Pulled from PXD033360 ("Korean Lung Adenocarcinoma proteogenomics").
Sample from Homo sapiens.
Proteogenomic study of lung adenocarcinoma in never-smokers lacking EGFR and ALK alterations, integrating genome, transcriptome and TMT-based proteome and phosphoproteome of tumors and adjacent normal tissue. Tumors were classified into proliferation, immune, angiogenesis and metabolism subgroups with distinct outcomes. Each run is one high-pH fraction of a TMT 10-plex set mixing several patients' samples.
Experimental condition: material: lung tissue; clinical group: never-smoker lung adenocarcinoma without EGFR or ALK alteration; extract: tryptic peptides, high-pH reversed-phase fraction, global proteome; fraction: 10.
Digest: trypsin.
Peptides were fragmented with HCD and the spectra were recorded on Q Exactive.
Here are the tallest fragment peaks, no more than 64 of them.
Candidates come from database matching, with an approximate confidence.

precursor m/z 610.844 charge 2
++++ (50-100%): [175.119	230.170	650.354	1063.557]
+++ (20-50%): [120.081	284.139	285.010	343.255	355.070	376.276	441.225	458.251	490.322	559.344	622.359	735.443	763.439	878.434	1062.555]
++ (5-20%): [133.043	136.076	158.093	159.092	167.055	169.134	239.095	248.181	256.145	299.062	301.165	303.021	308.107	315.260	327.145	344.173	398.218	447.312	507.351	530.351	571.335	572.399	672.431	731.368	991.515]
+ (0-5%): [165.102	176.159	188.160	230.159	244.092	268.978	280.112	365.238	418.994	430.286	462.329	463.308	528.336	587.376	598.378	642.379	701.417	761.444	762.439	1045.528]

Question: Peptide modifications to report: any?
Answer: Yes, it bears a TMT 6/10/11-plex tag on the N-terminus and carbamidomethylation on C3.

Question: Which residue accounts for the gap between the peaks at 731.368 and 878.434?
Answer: The difference is 147.066, which corresponds to phenylalanine (F), residue mass 147.068.

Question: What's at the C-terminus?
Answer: Residue: arginine (R).

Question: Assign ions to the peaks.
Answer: Imm-F = 120.081, Imm-C(cam) = 133.043, y1-NH3 = 158.093, Imm-W = 159.092, y1 = 175.119, tag ion = 230.170, internal PW-CO = 256.145, internal FC[Carbamidomethyl]-CO = 280.112, internal PW = 284.139, internal FC[Carbamidomethyl] = 308.107, a1 = 315.260, b1 = 343.255, y2-NH3 = 344.173, y3-NH3 = 441.225, y3 = 458.251, a2 = 462.329, b2 = 490.322, y4 = 571.335, a3 = 622.359, b3 = 650.354, y5 = 731.368, a4 = 735.443, b4 = 763.439, y6 = 878.434

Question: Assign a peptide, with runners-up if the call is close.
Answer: [TMT6plex]-LFC[Carbamidomethyl]IPWR
Match confidence: good, 95%

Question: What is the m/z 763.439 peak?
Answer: The peak at m/z 763.439 is assigned to b4, which represents the first 4 residues (LFCI), charge 1+.

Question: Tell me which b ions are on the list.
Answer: b1, b2, b3 and b4.

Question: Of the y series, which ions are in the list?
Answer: y1, y3, y4, y5 and y6.